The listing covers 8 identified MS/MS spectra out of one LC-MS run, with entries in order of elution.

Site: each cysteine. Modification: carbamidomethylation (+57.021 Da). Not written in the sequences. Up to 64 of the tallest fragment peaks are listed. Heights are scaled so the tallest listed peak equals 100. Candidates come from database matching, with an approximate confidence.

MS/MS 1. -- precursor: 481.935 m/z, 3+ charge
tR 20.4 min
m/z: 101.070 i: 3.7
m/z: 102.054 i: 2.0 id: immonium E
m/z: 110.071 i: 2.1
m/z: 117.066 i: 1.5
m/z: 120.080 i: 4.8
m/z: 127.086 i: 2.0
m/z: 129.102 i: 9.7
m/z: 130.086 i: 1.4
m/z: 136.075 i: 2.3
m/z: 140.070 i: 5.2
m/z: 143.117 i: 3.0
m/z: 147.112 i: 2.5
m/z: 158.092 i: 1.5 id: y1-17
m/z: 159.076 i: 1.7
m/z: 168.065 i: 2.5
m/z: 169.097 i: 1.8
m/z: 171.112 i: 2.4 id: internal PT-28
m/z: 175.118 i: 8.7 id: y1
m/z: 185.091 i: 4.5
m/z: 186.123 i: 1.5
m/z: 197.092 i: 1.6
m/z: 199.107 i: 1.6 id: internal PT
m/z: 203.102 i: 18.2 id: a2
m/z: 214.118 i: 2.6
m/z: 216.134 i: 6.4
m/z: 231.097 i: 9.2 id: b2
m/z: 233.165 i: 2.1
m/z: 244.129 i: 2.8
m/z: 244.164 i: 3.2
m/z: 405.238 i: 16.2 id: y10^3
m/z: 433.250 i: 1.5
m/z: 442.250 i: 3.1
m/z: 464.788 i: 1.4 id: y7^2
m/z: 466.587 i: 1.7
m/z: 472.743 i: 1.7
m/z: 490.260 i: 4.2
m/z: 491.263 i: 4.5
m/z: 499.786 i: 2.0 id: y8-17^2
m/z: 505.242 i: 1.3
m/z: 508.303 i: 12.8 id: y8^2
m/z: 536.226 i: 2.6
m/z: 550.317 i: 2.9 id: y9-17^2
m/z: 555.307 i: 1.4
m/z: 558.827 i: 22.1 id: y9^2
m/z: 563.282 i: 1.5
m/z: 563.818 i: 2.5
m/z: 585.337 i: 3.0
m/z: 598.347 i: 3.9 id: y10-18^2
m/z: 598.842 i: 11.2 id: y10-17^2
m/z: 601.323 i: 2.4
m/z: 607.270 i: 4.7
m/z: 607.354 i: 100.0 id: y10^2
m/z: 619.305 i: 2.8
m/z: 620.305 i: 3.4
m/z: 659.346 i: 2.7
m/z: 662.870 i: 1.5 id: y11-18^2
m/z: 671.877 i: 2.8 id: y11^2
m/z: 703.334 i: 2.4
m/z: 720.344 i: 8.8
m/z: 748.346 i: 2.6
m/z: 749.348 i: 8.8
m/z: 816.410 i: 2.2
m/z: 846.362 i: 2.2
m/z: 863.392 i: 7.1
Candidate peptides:
  TEPTSIRKENLR (firm, 99%)

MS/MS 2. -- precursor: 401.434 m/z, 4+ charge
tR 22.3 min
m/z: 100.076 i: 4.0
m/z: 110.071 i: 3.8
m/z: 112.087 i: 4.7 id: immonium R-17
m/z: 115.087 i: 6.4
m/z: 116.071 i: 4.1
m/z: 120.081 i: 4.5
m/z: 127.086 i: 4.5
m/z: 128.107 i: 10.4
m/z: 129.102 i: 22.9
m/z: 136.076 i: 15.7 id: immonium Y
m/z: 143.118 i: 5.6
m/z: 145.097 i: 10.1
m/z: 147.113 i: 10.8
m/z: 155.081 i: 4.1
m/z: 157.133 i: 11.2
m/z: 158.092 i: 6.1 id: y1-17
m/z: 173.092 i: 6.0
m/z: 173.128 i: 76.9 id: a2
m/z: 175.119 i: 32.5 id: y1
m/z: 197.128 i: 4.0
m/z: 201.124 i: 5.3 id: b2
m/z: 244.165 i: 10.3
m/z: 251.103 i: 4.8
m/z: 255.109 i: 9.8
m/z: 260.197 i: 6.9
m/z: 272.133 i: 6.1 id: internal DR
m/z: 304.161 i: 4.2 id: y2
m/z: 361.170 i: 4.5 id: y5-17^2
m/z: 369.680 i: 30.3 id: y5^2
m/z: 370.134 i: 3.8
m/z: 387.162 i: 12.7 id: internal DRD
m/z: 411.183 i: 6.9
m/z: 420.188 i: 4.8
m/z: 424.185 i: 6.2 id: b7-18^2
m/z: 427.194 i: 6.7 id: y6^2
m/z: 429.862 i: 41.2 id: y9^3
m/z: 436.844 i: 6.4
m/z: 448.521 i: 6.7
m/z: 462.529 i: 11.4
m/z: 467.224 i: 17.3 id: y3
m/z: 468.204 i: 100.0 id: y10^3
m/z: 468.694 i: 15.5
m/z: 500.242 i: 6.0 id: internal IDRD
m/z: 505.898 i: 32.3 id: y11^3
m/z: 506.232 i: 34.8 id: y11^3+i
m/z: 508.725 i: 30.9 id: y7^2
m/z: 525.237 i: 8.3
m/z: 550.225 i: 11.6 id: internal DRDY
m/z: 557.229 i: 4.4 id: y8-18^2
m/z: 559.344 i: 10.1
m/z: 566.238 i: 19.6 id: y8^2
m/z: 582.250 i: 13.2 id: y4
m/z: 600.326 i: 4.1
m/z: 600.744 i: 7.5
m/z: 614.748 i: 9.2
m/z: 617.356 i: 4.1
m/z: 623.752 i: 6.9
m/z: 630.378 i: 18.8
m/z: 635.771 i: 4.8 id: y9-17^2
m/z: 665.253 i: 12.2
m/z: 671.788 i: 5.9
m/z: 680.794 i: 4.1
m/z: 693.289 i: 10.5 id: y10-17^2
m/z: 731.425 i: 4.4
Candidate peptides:
  SIDRDYDRDYER (firm, 99%)

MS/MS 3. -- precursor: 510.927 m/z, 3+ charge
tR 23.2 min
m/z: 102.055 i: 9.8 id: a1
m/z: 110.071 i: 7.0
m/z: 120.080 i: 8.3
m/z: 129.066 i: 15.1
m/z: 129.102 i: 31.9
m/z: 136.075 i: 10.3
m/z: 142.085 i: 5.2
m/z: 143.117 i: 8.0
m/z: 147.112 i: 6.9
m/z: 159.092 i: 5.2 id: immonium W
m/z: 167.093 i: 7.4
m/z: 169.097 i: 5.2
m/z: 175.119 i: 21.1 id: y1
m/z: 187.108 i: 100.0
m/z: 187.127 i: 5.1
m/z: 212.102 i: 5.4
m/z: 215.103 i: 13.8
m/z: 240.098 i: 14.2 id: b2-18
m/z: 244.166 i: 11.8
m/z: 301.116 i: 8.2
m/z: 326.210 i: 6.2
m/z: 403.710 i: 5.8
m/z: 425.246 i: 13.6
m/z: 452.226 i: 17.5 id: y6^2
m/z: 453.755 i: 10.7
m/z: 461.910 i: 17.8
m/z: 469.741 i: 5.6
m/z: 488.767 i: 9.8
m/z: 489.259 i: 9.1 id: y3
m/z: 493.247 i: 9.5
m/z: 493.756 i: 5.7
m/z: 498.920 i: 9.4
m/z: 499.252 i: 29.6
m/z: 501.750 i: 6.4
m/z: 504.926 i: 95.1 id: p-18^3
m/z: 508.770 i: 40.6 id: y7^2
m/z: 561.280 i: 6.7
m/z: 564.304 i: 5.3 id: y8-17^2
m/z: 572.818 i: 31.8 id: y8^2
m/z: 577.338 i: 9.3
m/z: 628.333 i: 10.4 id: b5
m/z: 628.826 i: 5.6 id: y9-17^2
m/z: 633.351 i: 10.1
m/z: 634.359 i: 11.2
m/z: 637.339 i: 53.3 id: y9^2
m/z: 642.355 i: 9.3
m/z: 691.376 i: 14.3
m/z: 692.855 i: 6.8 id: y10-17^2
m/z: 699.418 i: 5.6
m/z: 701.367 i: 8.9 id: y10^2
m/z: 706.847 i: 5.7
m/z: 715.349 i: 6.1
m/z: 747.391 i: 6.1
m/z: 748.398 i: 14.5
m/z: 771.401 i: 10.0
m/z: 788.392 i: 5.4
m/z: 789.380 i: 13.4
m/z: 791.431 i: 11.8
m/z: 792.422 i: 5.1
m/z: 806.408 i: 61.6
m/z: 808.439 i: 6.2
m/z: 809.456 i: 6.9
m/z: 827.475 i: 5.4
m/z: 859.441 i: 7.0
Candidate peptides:
  EQEKLREEWQR (firm, 99%)

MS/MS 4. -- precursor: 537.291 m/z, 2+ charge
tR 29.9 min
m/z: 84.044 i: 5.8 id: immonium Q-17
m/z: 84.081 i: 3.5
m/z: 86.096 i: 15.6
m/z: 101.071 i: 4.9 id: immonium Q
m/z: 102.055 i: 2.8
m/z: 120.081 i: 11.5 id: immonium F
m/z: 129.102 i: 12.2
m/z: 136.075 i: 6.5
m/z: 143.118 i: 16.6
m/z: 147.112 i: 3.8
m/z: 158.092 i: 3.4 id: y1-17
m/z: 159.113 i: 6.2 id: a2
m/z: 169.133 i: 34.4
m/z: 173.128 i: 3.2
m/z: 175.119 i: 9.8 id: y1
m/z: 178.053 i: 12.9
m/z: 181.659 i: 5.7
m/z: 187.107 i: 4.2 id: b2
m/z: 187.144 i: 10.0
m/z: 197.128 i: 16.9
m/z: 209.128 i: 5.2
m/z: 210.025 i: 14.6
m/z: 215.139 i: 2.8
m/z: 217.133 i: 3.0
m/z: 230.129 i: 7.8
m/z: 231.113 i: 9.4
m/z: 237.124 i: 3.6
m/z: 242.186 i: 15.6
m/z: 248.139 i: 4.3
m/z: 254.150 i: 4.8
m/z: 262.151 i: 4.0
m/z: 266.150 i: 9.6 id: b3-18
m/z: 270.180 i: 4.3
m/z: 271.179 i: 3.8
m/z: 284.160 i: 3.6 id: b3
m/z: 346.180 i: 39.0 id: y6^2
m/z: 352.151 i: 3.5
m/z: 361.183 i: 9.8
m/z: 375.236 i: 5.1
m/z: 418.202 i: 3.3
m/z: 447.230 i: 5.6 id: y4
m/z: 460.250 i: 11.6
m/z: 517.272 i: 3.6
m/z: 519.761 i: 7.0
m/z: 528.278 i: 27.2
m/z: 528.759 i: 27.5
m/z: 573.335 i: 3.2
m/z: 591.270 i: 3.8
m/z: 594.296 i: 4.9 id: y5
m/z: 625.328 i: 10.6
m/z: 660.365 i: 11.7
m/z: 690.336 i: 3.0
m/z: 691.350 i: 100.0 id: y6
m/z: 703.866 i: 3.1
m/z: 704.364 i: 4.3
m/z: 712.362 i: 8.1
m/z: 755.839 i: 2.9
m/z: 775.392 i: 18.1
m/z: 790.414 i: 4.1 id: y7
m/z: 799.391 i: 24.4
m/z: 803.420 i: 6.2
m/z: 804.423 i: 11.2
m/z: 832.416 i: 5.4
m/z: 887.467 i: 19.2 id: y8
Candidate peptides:
  VSPVPFQSGR (firm, 99%)
Likely also present: QFSSSYLSR, charge 2, m/z 537.76; its peaks: 262.151 y2, 375.236 y3, 625.328 y5, 712.362 y6, 799.391 y7

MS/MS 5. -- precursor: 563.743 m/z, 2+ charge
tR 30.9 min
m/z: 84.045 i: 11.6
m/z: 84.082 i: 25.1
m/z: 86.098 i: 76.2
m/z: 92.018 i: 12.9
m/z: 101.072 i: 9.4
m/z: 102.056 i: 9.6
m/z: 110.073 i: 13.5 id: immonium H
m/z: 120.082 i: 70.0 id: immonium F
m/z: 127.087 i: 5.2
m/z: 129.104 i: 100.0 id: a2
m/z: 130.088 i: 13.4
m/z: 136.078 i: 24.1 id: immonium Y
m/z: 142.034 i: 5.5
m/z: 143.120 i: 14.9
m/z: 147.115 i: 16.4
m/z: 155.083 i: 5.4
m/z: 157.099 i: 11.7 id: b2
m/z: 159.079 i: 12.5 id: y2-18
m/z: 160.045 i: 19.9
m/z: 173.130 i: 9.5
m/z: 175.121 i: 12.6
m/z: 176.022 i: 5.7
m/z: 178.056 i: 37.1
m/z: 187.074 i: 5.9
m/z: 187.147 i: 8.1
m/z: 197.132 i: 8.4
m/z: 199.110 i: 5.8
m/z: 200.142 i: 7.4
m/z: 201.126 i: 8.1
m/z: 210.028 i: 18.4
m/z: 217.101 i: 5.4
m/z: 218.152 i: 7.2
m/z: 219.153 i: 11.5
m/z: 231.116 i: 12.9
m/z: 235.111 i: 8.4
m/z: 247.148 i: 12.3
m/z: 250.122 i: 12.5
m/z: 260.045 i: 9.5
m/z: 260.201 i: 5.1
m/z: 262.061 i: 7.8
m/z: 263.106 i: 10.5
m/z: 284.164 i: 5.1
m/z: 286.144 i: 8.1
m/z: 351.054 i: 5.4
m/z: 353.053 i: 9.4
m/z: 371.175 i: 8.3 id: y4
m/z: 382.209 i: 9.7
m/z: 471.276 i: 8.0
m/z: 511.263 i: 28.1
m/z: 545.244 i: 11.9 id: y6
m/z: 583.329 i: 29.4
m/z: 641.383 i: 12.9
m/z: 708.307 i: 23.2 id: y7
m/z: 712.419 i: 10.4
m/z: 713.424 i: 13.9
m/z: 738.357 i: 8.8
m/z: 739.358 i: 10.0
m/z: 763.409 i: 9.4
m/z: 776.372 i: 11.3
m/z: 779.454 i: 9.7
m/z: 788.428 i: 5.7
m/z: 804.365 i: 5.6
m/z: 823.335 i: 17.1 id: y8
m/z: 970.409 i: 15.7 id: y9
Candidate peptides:
  GVFDYSSHGTG (good, 90%)

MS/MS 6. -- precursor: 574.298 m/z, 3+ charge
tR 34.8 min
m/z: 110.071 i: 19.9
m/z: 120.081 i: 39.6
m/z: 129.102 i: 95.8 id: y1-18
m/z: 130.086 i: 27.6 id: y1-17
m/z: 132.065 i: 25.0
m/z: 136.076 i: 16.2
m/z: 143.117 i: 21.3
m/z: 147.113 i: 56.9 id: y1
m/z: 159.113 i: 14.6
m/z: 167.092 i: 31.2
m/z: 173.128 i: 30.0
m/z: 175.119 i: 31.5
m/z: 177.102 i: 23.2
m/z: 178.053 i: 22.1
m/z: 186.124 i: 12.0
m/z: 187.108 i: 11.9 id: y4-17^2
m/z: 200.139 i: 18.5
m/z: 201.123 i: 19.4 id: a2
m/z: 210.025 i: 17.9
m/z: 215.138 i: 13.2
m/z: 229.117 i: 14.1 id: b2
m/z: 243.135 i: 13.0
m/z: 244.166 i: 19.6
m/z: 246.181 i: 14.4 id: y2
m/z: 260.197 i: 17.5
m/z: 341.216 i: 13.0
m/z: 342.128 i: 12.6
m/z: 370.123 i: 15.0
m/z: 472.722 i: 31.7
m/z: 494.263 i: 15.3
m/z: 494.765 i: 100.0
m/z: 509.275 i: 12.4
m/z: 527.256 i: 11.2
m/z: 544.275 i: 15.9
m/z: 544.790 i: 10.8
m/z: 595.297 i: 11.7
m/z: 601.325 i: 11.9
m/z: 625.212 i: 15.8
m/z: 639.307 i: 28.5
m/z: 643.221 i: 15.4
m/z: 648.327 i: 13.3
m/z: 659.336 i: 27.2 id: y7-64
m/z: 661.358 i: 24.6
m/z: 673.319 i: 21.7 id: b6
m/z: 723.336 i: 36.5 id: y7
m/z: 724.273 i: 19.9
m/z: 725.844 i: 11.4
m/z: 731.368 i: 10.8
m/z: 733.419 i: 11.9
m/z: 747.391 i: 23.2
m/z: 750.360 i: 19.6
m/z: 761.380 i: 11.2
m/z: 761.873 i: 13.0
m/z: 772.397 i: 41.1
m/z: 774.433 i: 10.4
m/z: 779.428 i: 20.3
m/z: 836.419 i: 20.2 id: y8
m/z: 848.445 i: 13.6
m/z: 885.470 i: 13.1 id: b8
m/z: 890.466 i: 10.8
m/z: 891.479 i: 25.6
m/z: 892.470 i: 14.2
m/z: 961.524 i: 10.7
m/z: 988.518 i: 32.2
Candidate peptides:
  DIKSDNVLLGM(ox)EGSVK (good, 90%)

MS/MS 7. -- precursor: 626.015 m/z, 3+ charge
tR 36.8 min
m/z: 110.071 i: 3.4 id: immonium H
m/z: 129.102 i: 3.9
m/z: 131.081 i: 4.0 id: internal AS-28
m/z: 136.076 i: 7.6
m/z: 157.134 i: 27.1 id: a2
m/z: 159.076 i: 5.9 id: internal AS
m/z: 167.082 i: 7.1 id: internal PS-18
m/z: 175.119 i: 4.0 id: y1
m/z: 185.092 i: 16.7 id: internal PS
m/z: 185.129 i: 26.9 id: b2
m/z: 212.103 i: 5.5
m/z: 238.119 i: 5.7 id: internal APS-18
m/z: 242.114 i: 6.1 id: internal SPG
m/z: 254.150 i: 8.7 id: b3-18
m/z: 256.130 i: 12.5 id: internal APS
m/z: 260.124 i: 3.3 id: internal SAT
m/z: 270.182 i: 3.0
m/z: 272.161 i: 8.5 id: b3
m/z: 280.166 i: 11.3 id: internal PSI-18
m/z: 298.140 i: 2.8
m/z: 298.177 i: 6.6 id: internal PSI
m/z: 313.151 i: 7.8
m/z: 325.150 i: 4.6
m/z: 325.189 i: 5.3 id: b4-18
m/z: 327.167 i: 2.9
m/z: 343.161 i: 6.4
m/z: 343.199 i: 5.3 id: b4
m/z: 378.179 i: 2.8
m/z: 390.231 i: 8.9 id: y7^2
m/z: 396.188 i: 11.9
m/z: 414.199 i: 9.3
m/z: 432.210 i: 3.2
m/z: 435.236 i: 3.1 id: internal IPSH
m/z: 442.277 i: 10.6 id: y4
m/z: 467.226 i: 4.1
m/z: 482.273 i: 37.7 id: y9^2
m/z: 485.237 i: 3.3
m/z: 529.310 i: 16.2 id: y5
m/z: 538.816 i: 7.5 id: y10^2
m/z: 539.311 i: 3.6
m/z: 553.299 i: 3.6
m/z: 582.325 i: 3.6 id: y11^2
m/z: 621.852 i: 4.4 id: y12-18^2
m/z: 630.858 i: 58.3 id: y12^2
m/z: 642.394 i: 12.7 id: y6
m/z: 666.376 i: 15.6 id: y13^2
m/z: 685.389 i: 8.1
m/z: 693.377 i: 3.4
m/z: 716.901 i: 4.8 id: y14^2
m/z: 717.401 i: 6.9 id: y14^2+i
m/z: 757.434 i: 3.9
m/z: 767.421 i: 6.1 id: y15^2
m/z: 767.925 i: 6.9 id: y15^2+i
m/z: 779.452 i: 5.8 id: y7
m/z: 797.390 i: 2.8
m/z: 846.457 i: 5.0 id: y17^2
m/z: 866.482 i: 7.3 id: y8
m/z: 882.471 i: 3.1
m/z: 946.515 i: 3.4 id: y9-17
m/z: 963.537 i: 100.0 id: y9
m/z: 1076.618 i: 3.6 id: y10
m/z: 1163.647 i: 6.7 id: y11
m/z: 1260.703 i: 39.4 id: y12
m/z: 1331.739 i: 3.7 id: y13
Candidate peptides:
  IASATTAPSIPSHLSPGLR (firm, 99%)

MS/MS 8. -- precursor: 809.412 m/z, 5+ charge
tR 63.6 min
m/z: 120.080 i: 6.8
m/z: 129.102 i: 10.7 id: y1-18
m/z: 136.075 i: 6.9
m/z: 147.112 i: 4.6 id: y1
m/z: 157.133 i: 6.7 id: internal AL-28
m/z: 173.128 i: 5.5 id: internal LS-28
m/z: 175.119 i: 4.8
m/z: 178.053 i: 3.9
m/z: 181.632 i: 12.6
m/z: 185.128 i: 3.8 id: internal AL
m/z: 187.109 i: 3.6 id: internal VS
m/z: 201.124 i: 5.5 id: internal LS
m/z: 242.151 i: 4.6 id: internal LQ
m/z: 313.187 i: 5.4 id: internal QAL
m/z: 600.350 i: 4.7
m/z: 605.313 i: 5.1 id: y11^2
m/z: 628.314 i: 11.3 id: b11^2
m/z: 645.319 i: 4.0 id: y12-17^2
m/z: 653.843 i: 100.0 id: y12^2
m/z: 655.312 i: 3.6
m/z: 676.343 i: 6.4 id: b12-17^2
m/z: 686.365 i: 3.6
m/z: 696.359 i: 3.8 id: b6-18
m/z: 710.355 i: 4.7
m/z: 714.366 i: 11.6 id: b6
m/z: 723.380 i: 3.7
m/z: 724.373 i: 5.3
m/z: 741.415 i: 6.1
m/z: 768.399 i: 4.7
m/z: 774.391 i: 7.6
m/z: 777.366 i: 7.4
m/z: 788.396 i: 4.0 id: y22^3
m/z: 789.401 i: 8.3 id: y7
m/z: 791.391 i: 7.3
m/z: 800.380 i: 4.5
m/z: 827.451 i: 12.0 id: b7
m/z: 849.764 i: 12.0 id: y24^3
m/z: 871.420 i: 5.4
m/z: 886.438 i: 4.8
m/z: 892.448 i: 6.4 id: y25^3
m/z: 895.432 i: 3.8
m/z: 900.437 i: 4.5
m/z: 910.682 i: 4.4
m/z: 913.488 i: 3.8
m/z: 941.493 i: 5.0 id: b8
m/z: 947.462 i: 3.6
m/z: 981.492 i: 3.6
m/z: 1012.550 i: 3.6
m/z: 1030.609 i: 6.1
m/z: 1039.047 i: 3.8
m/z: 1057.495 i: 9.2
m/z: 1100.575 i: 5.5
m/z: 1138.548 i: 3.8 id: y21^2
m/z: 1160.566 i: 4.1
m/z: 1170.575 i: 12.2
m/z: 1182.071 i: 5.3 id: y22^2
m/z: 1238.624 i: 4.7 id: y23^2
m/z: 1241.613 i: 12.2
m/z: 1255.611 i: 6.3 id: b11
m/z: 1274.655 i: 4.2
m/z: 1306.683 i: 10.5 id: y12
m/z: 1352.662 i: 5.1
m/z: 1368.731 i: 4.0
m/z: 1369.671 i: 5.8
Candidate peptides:
  KVEEEVINDQALQALSDSLGTRQPDPPSHVSQAEQVK (good, 90%)

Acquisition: Organism of origin: Mus musculus. Sample details: material: keratinocytes; genotype: Cre-inducible TurboID-MAP3K1 transgenic. Enzyme used for proteolysis: trypsin. Setup: Orbitrap Eclipse, HCD.